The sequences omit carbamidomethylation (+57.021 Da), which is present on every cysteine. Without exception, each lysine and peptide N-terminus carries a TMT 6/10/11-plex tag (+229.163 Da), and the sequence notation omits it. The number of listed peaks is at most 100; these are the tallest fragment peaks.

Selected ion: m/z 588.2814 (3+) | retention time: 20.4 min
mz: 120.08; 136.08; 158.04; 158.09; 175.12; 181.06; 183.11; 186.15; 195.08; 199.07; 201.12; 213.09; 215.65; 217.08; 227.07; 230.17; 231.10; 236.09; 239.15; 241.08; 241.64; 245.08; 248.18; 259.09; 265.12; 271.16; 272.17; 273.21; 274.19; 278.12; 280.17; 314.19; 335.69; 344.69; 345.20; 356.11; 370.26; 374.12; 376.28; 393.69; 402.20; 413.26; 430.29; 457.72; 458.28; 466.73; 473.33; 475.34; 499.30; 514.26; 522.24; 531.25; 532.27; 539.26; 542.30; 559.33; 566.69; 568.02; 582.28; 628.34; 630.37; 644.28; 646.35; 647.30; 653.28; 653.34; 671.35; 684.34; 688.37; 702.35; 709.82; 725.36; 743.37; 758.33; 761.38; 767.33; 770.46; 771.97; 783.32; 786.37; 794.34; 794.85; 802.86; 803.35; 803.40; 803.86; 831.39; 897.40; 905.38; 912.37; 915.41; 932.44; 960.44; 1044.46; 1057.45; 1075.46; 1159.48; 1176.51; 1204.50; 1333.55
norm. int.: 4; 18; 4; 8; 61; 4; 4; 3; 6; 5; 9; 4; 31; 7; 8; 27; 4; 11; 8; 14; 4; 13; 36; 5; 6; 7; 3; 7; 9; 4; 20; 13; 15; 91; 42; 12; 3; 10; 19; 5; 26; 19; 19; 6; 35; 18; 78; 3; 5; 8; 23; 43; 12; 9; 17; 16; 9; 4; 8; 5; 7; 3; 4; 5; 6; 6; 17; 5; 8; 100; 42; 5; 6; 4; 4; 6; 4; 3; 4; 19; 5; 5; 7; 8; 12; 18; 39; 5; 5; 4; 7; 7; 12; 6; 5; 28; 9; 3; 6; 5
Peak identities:
175.12,y1 +R
430.29,y3 +VR
215.65,y3^2
559.33,y4 +E
280.17,y4^2
688.37,y5 +E
344.69,y5^2
803.40,y6 +D
402.20,y6^2
932.44,y7 +E
466.73,y7^2
531.25,y8^2 +E
1176.51,y9 +D
653.28,y10^2 +E
709.82,y11^2 +L
345.20,b1 +D
458.28,b2 +L
702.35,b4 +ED
831.39,b5 +E
960.44,b6 +E
1075.46,b7 +D
1204.50,b8 +E
1333.55,b9 +E
158.09,y1-17
314.19,y2-17
413.26,y3-17
542.30,y4-17
271.16,y4-18^2
671.35,y5-17
335.69,y5-18^2
786.37,y6-17
393.69,y6-17^2
915.41,y7-17
457.72,y7-18^2
1044.46,y8-17
522.24,y8-18^2
1159.48,y9-17
644.28,y10-18^2
684.34,b4-18
1057.45,b7-18
582.28,precursor-18^3
217.08,int. ED-28
227.07,int. ED-18
231.10,int. EE-28
241.08,int. EE-18
245.08,int. ED
259.09,int. EE
356.11,int. EDE-18
374.12,int. EDE
514.26,int. EEVR
230.17,intact tag
Proposed peptide: DLEDEEDEEVRR
Reliability: high
PTMs: only the fixed ones | Intensity explained: 70% | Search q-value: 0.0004 | Protein match: Coiled-coil domain-containing protein 181 (Ccdc181, Q6AYN9) | Taxon: Rattus norvegicus | Observed mass: 1761.822 Da

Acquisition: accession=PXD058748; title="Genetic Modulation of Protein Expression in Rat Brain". Source species: Rattus norvegicus. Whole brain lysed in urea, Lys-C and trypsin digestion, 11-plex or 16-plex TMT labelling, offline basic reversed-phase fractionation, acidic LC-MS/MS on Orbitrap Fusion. Experimental condition: material: whole brain. Cleavage enzyme: trypsin. Mass spectrometer: Orbitrap Fusion. Fragmentation method: HCD.